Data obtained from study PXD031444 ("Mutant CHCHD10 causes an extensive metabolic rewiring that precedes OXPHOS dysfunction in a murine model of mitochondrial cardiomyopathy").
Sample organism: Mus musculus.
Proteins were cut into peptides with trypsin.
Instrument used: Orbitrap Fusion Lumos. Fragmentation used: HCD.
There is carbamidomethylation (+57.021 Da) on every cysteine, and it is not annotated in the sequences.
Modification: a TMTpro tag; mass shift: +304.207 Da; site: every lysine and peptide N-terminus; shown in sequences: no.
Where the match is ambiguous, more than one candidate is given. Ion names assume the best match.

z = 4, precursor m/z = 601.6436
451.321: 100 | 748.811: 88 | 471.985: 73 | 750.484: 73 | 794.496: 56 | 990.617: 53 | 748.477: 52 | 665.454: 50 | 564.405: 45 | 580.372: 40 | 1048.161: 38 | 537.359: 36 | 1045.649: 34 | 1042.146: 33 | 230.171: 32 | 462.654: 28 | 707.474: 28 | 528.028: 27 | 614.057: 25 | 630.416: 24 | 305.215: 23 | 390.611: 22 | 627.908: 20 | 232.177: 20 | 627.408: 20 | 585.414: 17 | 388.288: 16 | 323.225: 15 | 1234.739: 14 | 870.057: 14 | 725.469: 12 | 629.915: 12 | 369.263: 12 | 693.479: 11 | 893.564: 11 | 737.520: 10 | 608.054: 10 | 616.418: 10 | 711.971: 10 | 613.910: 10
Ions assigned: 305.215 (whole tag), 369.263 (b1^2), 390.611 (b2^3), 451.321 (y1), 471.985 (b4^3), 537.359 (b6^3), 564.405 (y2), 580.372 (b7^3), 585.414 (b2^2), 614.057 (b8^3), 665.454 (y3), 707.474 (b4^2), 737.520 (b1), 794.496 (y4), 870.057 (b7^2), 893.564 (y5), 990.617 (y6), 1234.739 (y8)
Interpretation: KKPFPVETLK - 99%
Modified residues: only the fixed ones | Theoretical neutral mass: 2402.5407 Da | Mass error: +1.9 ppm | Intensity explained: 51% | Cleavages seen: 8 of 9